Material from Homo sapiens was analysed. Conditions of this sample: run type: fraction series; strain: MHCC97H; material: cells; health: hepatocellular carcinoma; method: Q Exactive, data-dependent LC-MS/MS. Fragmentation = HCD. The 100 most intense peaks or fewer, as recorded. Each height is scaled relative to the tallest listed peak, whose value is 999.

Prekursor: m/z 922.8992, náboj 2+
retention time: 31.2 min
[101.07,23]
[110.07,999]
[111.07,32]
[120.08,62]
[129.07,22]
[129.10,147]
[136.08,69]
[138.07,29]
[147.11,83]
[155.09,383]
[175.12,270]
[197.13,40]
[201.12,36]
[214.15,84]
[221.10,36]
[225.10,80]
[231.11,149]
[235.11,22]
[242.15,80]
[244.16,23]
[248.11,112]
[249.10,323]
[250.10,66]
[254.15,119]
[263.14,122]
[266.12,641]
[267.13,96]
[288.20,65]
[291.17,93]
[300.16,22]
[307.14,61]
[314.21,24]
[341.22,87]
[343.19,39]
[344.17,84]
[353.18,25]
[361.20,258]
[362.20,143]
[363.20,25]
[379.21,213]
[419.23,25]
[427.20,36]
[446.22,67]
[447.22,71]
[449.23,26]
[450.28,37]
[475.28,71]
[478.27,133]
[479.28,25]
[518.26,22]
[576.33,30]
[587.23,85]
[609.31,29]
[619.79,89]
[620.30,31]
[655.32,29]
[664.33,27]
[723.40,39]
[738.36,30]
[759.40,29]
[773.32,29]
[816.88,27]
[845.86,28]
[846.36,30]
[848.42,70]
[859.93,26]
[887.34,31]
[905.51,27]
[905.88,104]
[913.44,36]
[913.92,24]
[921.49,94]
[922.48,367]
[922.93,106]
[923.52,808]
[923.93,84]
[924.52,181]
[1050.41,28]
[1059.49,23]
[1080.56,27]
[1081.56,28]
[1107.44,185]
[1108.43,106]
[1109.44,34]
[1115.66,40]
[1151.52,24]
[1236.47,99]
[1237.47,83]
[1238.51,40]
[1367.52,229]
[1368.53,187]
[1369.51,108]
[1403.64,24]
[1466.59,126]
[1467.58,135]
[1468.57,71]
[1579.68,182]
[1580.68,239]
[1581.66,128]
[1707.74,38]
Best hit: HQLVMEGYNWC(cam)HDR
Confidence: very strong
Modified residues: carbamidomethylation on C11
Elemental formula: C79H113N25O23S2
Calculated mass: 1843.7883 Da
Precursor mass error: -2.4 ppm
Explained intensity: 50%
Observed mass: 1843.784 Da
What each peak is: imm Q 101.07, imm H 110.07, imm H iso1 111.07, imm Y 136.08, y1 175.12, int. QL-CO 214.15, int. QL 242.15, b2-H2O 248.11, b2-NH3 249.10, b2-NH3 iso1 250.10, b2 266.12, b2 iso1 267.13, int. QLV 341.22, b3-H2O 361.20, b3 379.21, y3 427.20, a4 450.28, b4 478.27, b4 iso1 479.28, y4 587.23, b5 609.31, b6 738.36, y5 773.32, y13-NH3(2+) 845.86, y6 887.34, y7 1050.41, y8 1107.44, y9 1236.47, y9 iso1 1237.47, y10 1367.52, y10 iso1 1368.53, y11 1466.59, y12 1579.68, y12 iso1 1580.68, y13 1707.74